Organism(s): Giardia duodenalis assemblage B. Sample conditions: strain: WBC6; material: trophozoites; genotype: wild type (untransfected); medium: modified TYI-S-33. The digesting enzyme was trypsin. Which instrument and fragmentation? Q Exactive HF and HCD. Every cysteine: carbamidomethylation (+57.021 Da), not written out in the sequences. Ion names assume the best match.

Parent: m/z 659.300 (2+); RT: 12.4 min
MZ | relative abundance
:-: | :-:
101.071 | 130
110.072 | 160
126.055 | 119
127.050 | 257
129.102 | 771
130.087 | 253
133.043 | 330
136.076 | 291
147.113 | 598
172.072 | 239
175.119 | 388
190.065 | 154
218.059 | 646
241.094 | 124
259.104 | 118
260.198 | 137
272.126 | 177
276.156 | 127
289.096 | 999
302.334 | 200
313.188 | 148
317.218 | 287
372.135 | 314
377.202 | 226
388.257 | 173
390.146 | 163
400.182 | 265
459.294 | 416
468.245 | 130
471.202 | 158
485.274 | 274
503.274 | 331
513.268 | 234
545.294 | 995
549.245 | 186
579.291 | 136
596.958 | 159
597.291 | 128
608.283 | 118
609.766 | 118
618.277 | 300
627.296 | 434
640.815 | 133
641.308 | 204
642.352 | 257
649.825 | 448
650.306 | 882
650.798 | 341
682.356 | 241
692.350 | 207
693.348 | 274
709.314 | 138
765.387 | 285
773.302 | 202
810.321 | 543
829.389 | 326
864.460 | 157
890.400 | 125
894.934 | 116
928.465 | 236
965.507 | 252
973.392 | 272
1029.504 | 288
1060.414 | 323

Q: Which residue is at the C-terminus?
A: K = lysine.

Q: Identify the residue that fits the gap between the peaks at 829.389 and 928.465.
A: They sit 99.076 apart, and that matches valine (V) (residue mass 99.068).

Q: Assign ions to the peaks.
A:
y1 +K: 147.113
y2 +E: 276.156
y3 +T: 377.202
y5 +PA: 545.294
y6 +H: 682.356
y7 +M(ox): 829.389
y8 +V: 928.465
y9 +T: 1029.504
y11^2 +GA: 579.291
b2 +CG: 218.059
b3 +A: 289.096
b4 +T: 390.146
b7 +VM(ox)H: 773.302
b9^2 +PA: 471.202
y1-H2O: 129.102
y1-NH3: 130.087
y7-CH4SO: 765.387
y8-CH4SO: 864.460
y9-CH4SO: 965.507
b4-H2O: 372.135
b7-CH4SO: 709.314
a1: 133.043
a2: 190.065
imm(H): 110.072

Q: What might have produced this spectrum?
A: CGATVM(ox)HPATEK (0.99)

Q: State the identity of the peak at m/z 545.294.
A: m/z 545.294 is labelled y5, which refers to the last 5 residues (PATEK), charge 1+.